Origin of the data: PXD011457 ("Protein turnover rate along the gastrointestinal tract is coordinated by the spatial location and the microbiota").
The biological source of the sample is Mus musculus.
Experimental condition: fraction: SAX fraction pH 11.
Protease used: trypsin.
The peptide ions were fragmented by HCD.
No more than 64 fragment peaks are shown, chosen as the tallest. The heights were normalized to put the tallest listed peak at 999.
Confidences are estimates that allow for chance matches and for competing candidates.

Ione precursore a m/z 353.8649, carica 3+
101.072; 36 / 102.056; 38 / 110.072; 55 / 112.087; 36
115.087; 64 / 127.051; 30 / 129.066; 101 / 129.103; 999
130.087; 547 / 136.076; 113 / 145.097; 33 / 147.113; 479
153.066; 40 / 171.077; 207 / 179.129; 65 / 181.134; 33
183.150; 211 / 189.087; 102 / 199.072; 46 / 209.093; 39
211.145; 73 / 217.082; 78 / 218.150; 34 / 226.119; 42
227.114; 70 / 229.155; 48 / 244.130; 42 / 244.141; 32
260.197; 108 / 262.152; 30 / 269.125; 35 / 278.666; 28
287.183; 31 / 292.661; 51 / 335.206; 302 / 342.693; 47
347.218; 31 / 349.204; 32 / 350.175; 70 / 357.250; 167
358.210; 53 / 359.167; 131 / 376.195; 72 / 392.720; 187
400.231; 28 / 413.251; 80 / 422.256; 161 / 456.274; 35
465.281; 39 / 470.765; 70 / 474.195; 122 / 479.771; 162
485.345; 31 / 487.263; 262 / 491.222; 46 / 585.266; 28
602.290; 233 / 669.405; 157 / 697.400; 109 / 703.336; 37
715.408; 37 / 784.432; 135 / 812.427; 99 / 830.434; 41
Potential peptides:
* TDSRDKPLK 0.99
Error: +0.8 ppm | Explained intensity: 53% | Cleavages seen: 6 of 8 | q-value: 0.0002 | Protein: Peptidyl-prolyl cis-trans isomerase B (Ppib, P24369) | Position in protein: 187-195 | Measured neutral mass: 1058.573 Da | Order not shown by the fragments: S3-D5
Matched peaks:
112.087 immonium R-17
129.103 y1-18
130.087 y1-17
147.113 y1
179.129 y3(2+)
189.087 a2
199.072 b2-18
217.082 b2
260.197 y2
357.250 y3
359.167 internal DSR
400.231 internal RDK
413.251 y7-18(2+)
422.256 y7(2+)
470.765 y8-18(2+)
474.195 internal DSRD
479.771 y8(2+)
485.345 y4
487.263 internal SRDK
703.336 b6